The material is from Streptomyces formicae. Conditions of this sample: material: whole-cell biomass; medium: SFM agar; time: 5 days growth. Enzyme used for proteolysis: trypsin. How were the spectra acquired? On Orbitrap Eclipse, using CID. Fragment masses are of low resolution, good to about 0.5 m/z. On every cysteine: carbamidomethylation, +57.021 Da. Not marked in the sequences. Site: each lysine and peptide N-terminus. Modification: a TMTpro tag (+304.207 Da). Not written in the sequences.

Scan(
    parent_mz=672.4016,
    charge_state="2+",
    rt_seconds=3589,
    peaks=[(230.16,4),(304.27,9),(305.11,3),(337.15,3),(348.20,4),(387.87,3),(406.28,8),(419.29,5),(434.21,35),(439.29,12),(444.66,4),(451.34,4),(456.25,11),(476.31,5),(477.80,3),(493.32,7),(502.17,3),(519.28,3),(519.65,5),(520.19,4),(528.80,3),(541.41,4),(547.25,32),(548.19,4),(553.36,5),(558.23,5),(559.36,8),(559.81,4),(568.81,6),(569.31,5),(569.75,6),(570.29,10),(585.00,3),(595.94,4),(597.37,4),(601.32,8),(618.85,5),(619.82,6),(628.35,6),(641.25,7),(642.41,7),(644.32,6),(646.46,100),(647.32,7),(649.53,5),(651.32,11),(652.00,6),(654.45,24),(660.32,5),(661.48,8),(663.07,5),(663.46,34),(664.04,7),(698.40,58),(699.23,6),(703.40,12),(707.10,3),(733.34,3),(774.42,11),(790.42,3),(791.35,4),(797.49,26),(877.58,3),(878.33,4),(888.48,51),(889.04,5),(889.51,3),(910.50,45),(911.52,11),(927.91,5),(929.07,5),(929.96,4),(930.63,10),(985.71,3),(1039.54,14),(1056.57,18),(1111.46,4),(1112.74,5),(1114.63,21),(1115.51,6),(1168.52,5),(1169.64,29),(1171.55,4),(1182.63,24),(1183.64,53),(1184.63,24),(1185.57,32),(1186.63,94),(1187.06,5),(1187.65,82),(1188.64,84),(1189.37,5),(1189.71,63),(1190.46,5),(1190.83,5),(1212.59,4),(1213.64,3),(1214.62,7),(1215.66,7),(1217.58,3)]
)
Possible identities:
  ELVGANPALR [very strong, 99%]
Mods: only the fixed ones | Molecular formula: C53[13C]7H103N15[15N]2O17 | Calculated mass: 1342.7893 Da | Mass error: -0.5 ppm | Bond coverage: 8 of 9 | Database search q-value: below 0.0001 | Neutral mass: 1342.789 Da
Annotated peaks: b(3) = 646.46 | y(7) = 698.40 | b(6) = 888.48 | y(9) = 910.50 | b(1) = 434.21 | precursor-H2O²⁺ = 663.46 | b(2) = 547.25 | b(9) = 1169.64 | y(8) = 797.49 | b(8) = 1056.57 | b(8)-NH3 = 1039.54 | b(4) = 703.40 | y(4)-NH3 = 439.29 | b(5) = 774.42 | y(4) = 456.25 | y(9)+i = 911.52 | y(5) = 570.29 | a(1) = 406.28 | b(3)+i = 647.32 | y(6) = 641.25 | y(7)+i = 699.23 | b(3)-H2O = 628.35 | y(5)-NH3 = 553.36 | b(2)+i = 548.19 | a(2) = 519.28